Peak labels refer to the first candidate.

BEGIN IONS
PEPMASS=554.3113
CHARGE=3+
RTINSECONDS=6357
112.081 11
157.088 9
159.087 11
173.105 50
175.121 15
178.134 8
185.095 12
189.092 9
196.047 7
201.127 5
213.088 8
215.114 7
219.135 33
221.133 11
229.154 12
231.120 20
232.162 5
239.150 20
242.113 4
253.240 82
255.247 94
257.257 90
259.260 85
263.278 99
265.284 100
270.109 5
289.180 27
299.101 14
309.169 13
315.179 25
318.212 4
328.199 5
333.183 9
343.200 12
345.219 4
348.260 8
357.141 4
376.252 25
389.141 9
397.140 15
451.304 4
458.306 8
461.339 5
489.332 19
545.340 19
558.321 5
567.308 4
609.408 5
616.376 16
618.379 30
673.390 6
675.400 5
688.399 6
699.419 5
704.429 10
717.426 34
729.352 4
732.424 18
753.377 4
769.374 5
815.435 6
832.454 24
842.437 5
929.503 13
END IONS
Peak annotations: y1 at 175.121, y2-NH3 at 215.114, y3-NH3 at 328.199, y3 at 345.219, a1 at 348.260, b1 at 376.252, y4 at 458.306, a2 at 461.339, b2 at 489.332, y5 at 545.340, y6 at 616.376, b3 at 618.379, y7-H2O at 699.419, a4 at 704.429, y7 at 717.426, b4 at 732.424, y8-NH3 at 815.435, y8 at 832.454, y9 at 929.503
Ranked matches: {"(+304.21)-ALENPDTASLLGR": "confident, 99%"}
Precursor error: +0.3 ppm
Bonds covered: 11 of 12
Measured neutral mass: 1659.912 Da

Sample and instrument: Species: Cricetulus griseus. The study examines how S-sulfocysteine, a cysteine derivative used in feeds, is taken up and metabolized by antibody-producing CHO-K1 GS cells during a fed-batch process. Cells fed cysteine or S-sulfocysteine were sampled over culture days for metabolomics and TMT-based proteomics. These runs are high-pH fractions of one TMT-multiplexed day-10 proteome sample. The sample: run type: fraction series; strain: CHO-K1 GS; material: cells; extract: tryptic peptides, high pH reversed-phase fraction; fraction: fraction 2. The digestion used trypsin. MS instrument: timsTOF Pro.